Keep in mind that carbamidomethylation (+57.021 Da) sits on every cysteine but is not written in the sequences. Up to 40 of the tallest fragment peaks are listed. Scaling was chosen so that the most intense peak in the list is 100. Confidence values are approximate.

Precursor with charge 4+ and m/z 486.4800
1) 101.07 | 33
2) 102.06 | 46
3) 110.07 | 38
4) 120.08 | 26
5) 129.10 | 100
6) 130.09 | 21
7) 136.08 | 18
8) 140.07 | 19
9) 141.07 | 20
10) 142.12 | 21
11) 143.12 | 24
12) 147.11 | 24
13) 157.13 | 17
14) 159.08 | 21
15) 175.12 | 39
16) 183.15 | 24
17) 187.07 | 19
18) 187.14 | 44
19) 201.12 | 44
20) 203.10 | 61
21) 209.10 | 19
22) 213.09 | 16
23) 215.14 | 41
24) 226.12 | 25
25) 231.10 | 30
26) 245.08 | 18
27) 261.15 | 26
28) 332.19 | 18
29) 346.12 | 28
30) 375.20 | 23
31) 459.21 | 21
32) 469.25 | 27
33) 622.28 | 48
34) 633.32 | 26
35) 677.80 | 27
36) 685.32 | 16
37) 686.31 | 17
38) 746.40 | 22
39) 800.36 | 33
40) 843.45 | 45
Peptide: ITEDLQGEEDKTN(+0.98)HANK
Assignment confidence: 95%
Alternative assignments: none close
Monoisotopic mass: 1941.8916 Da
Share of listed intensity explained: 51%
Cleavages seen: 10 of 16
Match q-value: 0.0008
Precursor neutral mass: 1941.891 Da
Order taken from the database: I1-T2, G7-K11, T12-N13
Identified fragments: 129.10 = y1-H2O+, 622.28 = y11++, 102.06 = immonium E, 187.14 = a2+, 215.14 = b2+, 110.07 = immonium H, 800.36 = y14++, 101.07 = immonium Q, 346.12 = int(TED), 677.80 = y12-NH3++, 469.25 = y4+, 261.15 = y2+, 147.11 = y1+, 130.09 = y1-NH3+, 459.21 = b4+, 332.19 = y3+, 686.31 = y12++, 685.32 = y6+

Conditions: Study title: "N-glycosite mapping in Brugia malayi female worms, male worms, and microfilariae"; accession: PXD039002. Material from Brugia malayi was analysed. Worm lysis in SDS/DTT, FASP trypsin digestion, optional Fbs1-GYR N-glycopeptide enrichment, PNGase F deglycosylation in 18O water; nanoLC C18 (Aurora 25 cm) 180 min gradient, Q Exactive, top-10 stepped-energy HCD, technical triplicates. Sample details: material: whole worms; time: adult male; treatment: PNGase F deglycosylation in 18O water; extract: total tryptic peptides (no enrichment). Protein cleavage by trypsin. Tandem mass spectra were obtained on Q Exactive.